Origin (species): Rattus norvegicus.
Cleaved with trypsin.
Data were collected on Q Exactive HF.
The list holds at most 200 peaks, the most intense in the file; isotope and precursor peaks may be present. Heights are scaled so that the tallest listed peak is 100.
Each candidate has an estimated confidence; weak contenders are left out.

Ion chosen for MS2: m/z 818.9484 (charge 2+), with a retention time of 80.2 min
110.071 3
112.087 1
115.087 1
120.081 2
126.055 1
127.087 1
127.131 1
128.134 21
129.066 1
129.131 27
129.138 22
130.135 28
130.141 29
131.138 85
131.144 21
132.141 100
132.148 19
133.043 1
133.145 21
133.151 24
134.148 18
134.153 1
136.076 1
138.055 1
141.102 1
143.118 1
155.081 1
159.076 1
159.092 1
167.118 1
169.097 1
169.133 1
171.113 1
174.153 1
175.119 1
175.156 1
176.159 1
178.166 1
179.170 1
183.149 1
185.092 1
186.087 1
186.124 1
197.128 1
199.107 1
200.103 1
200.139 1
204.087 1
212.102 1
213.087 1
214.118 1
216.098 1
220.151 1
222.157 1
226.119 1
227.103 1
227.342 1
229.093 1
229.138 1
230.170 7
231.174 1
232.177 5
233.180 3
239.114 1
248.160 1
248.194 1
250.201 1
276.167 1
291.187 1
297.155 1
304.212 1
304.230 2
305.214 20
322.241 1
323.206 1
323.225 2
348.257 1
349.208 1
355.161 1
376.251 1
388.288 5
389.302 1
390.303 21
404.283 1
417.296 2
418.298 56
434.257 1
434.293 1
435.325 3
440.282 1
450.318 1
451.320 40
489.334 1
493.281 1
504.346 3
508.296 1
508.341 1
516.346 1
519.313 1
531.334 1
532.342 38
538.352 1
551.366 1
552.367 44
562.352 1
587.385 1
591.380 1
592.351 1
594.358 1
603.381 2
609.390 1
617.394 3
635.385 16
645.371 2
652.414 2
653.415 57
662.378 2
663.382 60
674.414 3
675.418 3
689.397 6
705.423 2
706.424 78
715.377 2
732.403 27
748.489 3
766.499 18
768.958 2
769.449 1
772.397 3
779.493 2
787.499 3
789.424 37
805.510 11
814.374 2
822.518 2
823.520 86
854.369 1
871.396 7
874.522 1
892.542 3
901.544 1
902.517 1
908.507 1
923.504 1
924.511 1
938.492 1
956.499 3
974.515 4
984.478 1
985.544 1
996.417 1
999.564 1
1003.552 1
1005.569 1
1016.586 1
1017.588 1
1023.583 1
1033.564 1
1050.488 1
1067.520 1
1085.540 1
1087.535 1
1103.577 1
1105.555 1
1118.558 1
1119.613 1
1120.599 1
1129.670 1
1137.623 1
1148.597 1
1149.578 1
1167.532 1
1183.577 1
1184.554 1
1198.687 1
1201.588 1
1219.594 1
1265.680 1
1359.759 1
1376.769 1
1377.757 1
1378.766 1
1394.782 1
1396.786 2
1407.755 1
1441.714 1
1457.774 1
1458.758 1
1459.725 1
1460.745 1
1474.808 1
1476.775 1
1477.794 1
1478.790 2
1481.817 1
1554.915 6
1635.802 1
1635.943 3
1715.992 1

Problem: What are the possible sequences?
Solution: (+304.21)-INMC(+47.98)GLTTK(+304.21)
Match confidence: 90%

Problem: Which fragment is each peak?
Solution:
* 127.13 = tag reporter
* 128.13 = tag reporter
* 129.13 = tag reporter
* 129.14 = tag reporter
* 130.14 = tag reporter
* 130.14 = tag reporter
* 131.14 = tag reporter
* 131.14 = tag reporter
* 132.14 = tag reporter
* 132.15 = tag reporter
* 133.15 = tag reporter
* 133.15 = tag reporter
* 134.15 = tag reporter
* 134.15 = tag reporter
* 143.12 = internal GL-CO
* 171.11 = internal GL
* 305.21 = whole tag
* 390.30 = a1
* 418.30 = b1
* 434.29 = y1-NH3
* 451.32 = y1
* 504.35 = a2
* 532.34 = b2
* 552.37 = y2
* 635.39 = a3
* 645.37 = b3-H2O
* 653.42 = y3
* 663.38 = b3
* 748.49 = y4-H2O
* 766.50 = y4
* 805.51 = y5-H2O
* 814.37 = b4
* 823.52 = y5
* 854.37 = b5-NH3
* 871.40 = b5
* 956.50 = y6-H2O
* 974.52 = y6
* 984.48 = b6
* 1067.52 = b7-H2O
* 1087.54 = y7-H2O
* 1105.56 = y7
* 1201.59 = y8-H2O
* 1219.59 = y8

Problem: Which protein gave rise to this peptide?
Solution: Aspartate aminotransferase, cytoplasmic (Got1, P13221), residues 388 to 396.

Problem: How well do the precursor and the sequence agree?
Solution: From the calculated m/z, 818.9483, an error of +0.1 ppm follows.